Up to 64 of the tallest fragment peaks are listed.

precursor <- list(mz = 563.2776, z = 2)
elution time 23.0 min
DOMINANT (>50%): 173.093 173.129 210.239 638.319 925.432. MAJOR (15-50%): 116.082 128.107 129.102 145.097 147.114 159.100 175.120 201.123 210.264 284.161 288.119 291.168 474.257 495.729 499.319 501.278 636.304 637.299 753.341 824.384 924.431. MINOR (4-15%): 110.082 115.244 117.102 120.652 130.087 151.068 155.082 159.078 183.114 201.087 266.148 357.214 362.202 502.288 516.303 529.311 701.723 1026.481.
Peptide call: VTTADP[Oxidation]YASGK
Probability: 0.75
Assignments: y1-H2O 129.102; y1-NH3 130.087; internal TA-CO 145.097; y1 147.114; internal TA-H2O 155.082; internal AS 159.078; internal TA 173.093; a2 173.129; b2-H2O 183.114; b2 201.123; b3-H2O 284.161; internal TAD 288.119; y3 291.168; y4 362.202; y6 638.319; y7 753.341; y8 824.384; y9 925.432; y10 1026.481

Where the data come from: Source species: Homo sapiens. Proteins were subjected to digestion with trypsin. Instrument: LTQ Orbitrap; fragmentation: HCD.